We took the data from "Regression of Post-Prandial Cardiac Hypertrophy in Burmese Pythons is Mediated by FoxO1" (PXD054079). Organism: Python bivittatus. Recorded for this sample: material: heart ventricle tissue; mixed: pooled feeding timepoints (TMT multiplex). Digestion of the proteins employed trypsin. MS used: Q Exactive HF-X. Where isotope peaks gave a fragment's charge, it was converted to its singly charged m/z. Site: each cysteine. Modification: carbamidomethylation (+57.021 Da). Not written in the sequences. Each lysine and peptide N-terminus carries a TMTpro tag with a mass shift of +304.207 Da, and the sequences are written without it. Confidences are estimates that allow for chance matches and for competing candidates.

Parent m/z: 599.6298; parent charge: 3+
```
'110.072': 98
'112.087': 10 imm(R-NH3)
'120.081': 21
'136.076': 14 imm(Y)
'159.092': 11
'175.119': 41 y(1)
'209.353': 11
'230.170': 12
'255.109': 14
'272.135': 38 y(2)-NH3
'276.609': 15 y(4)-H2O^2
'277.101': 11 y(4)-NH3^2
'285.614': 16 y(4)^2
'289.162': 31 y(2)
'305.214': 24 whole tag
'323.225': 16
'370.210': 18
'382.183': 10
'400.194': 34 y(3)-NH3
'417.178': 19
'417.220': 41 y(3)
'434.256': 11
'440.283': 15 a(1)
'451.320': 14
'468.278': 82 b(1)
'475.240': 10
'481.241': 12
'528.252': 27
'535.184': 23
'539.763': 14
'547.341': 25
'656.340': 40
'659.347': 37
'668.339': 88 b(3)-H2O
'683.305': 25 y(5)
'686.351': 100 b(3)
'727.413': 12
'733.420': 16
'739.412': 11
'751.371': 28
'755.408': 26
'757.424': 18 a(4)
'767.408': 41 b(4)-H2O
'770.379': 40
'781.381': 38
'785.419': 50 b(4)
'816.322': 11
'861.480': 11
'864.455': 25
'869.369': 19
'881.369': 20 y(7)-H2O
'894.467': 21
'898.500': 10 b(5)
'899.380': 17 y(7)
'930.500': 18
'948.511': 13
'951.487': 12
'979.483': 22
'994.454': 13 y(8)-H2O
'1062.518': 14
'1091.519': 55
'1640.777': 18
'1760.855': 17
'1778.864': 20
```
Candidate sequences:
1. YMSVISELEQNR and an aluminium ion in place of three protons (+23.958 Da), position not fixed by the fragments [probable, 90%]
Protein match: ATP synthase mitochondrial F1 complex assembly factor 1 (ATPAF1, A0A9F2R4A2)
Location: 347-358
Taxon: Python bivittatus